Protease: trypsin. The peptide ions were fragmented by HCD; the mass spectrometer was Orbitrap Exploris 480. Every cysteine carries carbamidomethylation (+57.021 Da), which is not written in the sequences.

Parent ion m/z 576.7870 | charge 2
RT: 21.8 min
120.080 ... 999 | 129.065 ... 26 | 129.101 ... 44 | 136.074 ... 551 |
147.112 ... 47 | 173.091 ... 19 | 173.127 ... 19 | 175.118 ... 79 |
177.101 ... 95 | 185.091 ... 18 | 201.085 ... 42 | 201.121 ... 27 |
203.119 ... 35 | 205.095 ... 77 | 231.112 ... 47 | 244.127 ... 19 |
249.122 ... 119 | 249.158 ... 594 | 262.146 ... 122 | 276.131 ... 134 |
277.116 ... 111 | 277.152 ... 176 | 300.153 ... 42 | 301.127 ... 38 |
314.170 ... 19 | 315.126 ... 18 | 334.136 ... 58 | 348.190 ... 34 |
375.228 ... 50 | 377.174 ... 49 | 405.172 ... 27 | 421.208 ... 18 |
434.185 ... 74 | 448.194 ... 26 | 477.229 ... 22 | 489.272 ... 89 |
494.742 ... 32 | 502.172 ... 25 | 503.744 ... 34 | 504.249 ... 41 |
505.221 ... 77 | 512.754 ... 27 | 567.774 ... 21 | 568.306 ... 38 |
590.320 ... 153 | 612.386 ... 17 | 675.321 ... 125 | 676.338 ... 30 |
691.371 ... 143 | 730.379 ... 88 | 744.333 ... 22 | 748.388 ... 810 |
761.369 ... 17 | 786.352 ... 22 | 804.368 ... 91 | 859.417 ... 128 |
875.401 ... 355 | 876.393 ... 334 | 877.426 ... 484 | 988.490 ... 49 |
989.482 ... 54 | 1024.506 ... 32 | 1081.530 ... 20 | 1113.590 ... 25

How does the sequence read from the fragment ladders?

The precursor appears at m/z 576.7870 with charge 2+; its neutral mass is 1151.559 Da.

y ladder as read from the C-terminus, with water plus a proton (19.018) as the base:
y1 175.118: +156.100 = R
y 489.272: +314.154 = a gap that fits Q + W (order open)
y 590.320: +101.048 = T
y 691.371: +101.051 = T
y 748.388: +57.017 = G
y 877.426: +129.038 = E
y 1024.506: +147.080 = F
y 1081.530: +57.024 = G
Step from the final y ion to the whole peptide (MH+): 71.04 = A

b series (read from the N-terminus; start 1.007, a proton):
b 129.065: +128.058 = a gap that fits Q, or A + G (order open)
b 276.131: +147.066 = F
b 405.172: +129.041 = E

So far the sequence reads AGFEGTT{314.154}R, with masses in place of the unread parts.

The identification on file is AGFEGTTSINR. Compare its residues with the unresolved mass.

SIN weighs 314.159, for the gap of 314.154.
Whole peptide: calculated 1151.557 Da, measured 1151.559.

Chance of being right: 0.99
Marked peaks:
  120.080 immonium F
  748.388 y7
  877.426 y8
  590.320 y5
  691.371 y6
  276.131 b3
  859.417 y8-H2O
  249.122 int(FE-CO)
  277.116 int(FE)
  177.101 int(GF-CO)
  489.272 y4
  730.379 y7-H2O
  175.118 y1
  205.095 int(GF)
  334.136 int(GFE)
  504.249 y9-NH3(2+)
  503.744 y9-H2O(2+)
  1024.506 y9
  405.172 b4
  512.754 y9(2+)
  201.121 int(SI)
  129.065 b2
  567.774 parent-H2O(2+)
  1081.530 y10
  173.127 int(SI-CO)